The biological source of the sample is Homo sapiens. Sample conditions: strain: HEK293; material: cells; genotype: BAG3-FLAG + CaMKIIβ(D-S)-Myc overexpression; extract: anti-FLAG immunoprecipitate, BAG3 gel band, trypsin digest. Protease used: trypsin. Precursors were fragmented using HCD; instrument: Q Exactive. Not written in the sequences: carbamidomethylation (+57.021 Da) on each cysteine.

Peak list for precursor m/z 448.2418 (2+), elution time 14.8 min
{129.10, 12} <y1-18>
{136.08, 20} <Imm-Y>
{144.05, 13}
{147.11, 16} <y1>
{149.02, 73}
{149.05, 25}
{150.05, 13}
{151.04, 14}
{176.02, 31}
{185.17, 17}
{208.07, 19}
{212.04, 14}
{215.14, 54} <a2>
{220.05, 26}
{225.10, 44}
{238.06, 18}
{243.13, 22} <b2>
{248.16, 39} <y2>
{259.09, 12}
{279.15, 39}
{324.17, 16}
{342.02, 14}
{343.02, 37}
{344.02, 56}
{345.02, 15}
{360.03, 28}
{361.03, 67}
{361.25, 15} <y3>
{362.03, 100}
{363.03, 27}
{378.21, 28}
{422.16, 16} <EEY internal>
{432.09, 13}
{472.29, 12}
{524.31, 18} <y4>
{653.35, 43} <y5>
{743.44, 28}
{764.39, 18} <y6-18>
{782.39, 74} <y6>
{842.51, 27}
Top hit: IEEYLTK, 99%
Chemical formula: C41H66N8O14
Explained intensity: 30%
Cleavages seen: 6 of 6
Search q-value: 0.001
Species: Homo sapiens
Measured neutral mass: 894.469 Da
Termini: one end was not made by the enzyme